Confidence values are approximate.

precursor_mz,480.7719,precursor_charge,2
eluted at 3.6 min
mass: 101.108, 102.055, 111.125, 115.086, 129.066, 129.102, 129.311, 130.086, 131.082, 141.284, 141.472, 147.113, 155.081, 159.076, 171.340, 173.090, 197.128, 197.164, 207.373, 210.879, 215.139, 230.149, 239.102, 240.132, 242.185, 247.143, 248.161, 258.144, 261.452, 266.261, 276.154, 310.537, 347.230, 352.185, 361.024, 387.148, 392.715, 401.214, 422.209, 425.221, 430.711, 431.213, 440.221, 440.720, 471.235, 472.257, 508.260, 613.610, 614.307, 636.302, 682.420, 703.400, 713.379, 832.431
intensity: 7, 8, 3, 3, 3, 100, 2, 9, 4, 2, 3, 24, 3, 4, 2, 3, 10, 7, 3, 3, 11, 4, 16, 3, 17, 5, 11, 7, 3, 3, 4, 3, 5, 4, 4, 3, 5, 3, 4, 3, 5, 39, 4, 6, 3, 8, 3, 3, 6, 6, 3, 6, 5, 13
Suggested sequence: KEEQVVTK
Confidence: 0.98
Modifications: none
Chemical formula: C41H73N11O15
Monoisotopic mass: 959.5288 Da
Mass error: +0.5 ppm
Share of listed intensity explained: 53%
Bonds covered: 5 of 7
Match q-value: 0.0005
From protein: VPS9 domain-containing protein (AXG93_4875s1520, A0A176WQ45)
Residues: 317-324
Neutral mass: 959.529 Da
Matched peaks:
129.102 y1-18
147.113 y1
832.431 y7
248.161 y2
215.139 y4-17^2
130.086 y1-17
472.257 prec-17^2
102.055 E immonium
101.108 a1
258.144 b2
703.400 y6
614.307 b5
713.379 b6
347.230 y3
230.149 a2
387.148 int EEQ
240.132 b2-18

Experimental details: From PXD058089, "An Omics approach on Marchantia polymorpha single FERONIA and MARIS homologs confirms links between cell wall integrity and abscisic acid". Species sampled: Marchantia polymorpha. Proteins were proteolysed with trypsin. Instrument and fragmentation method: Q Exactive Plus, HCD.